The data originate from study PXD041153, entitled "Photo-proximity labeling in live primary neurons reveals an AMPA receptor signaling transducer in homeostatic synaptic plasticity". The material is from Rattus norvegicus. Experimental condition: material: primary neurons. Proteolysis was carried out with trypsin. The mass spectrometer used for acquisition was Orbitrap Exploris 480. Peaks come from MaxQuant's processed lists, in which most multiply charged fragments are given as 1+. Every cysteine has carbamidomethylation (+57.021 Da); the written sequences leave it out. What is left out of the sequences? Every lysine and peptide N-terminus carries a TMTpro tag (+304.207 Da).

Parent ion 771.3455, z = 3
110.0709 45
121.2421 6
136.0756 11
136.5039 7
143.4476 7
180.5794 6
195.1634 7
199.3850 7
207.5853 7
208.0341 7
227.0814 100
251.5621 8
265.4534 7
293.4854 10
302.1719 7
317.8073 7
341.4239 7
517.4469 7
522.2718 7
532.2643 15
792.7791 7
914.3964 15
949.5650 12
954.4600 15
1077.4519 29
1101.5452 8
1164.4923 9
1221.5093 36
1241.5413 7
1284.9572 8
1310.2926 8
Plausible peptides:
1. YGSGGGGGGHGSYGSGSSSGGYR (prob. 0.60)
What each peak is: 110.0709 Imm-H, 136.0756 Imm-Y, 914.3964 y10, 954.4600 b9, 1077.4519 y11, 1164.4923 y12, 1221.5093 y13